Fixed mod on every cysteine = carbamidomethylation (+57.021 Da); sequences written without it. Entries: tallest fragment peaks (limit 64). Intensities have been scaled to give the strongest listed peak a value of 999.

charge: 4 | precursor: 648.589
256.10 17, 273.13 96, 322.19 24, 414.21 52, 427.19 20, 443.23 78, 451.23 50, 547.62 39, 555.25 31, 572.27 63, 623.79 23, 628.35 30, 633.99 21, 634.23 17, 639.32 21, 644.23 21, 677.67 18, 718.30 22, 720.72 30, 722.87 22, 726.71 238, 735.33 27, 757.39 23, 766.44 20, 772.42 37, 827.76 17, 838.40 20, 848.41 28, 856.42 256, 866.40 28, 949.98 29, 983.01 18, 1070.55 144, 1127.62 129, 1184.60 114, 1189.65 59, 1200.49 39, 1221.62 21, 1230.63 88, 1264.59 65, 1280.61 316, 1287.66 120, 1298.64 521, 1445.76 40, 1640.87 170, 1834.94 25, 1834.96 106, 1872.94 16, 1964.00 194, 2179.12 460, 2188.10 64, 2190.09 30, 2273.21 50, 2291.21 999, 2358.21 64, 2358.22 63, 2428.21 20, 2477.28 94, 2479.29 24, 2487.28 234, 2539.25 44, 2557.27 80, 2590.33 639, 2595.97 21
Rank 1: NWLK(+86.04)EGHPVTSEPSRPEPAVFK
Estimated confidence: low
Observed mass: 2590.327 Da
Explained peaks: 1127.62 = y10+, 722.87 = y13++, 772.42 = y14++, 1640.87 = y15+, 547.62 = y15+++, 1834.94 = y17+, 1964.00 = y18+, 726.71 = y19+++, 2291.21 = y20+, 2477.28 = y21+, 414.21 = b3+, 628.35 = b4+, 757.39 = b5+, 677.67 = b17+++, 2273.21 = y20-H2O+, 1230.63 = b10-H2O+, 2428.21 = b21-NH3+, 273.13 = a2+

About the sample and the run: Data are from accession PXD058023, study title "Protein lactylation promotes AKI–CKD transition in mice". The sample was obtained from Mus musculus. Proteins were cut into peptides with trypsin. Tandem mass spectra were obtained on timsTOF Pro. Fragments with a clear isotope pattern were recalculated as singly charged ions.